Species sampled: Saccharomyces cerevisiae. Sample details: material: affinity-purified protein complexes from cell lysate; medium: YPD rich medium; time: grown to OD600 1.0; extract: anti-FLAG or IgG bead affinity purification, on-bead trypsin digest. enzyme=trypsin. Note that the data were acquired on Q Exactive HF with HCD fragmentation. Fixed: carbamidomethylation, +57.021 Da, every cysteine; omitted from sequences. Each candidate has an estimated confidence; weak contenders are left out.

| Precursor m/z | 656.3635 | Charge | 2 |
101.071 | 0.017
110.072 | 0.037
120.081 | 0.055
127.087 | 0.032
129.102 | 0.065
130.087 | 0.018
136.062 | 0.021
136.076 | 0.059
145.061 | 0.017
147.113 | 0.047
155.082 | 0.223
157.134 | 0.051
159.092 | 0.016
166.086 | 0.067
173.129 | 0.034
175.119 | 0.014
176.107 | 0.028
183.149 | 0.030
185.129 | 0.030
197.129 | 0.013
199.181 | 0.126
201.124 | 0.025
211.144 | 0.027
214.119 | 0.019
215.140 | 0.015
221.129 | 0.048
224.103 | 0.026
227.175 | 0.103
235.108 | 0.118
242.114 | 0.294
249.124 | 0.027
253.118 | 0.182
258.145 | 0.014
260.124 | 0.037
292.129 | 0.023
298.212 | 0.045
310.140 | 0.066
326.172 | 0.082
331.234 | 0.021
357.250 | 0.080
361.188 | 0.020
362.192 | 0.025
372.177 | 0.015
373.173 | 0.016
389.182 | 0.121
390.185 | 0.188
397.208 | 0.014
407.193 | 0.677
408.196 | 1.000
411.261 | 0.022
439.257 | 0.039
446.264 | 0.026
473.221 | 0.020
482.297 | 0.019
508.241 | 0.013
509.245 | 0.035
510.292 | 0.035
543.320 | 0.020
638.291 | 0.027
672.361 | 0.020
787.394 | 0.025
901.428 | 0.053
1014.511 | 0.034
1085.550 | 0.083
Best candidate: ILALNDEGEPIK
Estimated probability: 90%
Competing matches: none found
Mods: none
Elemental formula: C58H98N14O20
Calculated monoisotopic mass: 1310.7082 Da
Share of listed intensity explained: 14%
What each peak is: 147.11 -> y1, 357.25 -> y3, 543.32 -> y5, 672.36 -> y6, 901.43 -> y8, 1014.51 -> y9, 1085.55 -> y10, 227.18 -> b2, 298.21 -> b3, 129.10 -> y1-18, 130.09 -> y1-17, 199.18 -> a2